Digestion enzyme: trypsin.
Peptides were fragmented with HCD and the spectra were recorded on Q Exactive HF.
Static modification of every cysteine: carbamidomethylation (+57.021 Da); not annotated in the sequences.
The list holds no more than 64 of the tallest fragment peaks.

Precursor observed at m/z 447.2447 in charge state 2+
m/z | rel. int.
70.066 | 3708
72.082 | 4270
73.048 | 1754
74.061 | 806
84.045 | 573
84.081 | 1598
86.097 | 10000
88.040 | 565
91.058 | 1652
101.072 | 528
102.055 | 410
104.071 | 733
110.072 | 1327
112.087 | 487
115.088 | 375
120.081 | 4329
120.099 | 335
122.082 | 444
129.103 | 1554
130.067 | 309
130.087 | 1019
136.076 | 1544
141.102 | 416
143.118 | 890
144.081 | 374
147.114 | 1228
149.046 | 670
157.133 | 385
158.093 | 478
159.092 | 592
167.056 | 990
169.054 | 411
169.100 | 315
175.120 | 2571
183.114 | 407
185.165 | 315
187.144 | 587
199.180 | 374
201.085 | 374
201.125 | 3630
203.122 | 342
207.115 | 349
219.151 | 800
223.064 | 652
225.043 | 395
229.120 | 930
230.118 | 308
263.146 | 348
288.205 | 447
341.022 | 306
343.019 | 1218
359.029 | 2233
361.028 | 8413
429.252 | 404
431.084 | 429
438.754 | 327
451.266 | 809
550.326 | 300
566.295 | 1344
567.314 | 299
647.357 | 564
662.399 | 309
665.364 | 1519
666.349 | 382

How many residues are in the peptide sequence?
Residues: 7.

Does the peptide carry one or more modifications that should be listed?
None.

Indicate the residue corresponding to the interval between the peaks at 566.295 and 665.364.
With a residue mass of 99.068, valine (V) matches the gap of 99.069.

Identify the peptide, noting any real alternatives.
DLVDYLR, probability 95%

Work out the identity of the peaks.
86.097 is Imm-L/I, 72.082 is Imm-V, 201.125 is a2, 175.120 is y1, 136.076 is Imm-Y, 665.364 is y5, 566.295 is y4, 229.120 is b2, 451.266 is y3, 88.040 is a1, 647.357 is y5-H2O, 112.087 is Imm-R-NH3, 158.093 is y1-NH3, 288.205 is y2

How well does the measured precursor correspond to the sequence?
The computed m/z is 447.2400; the error is therefore +10.5 ppm.

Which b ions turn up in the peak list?
b2.

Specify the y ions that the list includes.
y1, y2, y3, y4 and y5.

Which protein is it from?
Serine palmitoyltransferase 3 (SPTLC3, Q9NUV7), residues 385 to 391.